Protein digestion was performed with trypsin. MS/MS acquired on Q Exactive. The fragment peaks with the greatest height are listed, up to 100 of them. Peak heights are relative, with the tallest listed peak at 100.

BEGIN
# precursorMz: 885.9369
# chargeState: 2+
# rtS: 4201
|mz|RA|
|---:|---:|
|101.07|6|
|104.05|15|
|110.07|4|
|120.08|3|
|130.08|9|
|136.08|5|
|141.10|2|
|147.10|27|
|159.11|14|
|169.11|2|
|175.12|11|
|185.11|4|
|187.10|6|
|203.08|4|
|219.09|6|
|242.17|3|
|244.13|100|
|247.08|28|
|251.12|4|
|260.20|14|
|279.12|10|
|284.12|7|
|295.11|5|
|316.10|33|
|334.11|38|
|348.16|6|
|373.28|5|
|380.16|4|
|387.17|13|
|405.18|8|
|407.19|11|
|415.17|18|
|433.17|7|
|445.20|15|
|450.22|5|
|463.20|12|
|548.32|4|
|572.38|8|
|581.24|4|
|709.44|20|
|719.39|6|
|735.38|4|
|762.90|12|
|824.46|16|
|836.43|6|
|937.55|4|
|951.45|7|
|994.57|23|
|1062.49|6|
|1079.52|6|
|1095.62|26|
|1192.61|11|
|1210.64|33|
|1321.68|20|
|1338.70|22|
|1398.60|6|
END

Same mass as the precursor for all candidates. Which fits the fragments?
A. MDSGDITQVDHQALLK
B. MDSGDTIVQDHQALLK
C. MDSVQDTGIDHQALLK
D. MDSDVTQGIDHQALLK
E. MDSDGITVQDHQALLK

It is C, MDSVQDTGIDHQALLK. Matched b and y ion counts: 10 for A, 10 for B, 17 for C, 12 for D and 10 for E.

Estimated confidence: confident, 99%
Ions assigned: y2 = 260.20, y3 = 373.28, y5 = 572.38, y6 = 709.44, y7 = 824.46, y8 = 937.55, y9 = 994.57, y10 = 1095.62, y10²⁺ = 548.32, y11 = 1210.64, y12 = 1338.70, y13²⁺ = 719.39, y14²⁺ = 762.90, b2 = 247.08, b3 = 334.11, b4 = 433.17, b13 = 1398.60, y12-NH3 = 1321.68, b3-H2O = 316.10, a4 = 405.18, Imm-Q = 101.07, Imm-M = 104.05, Imm-H = 110.07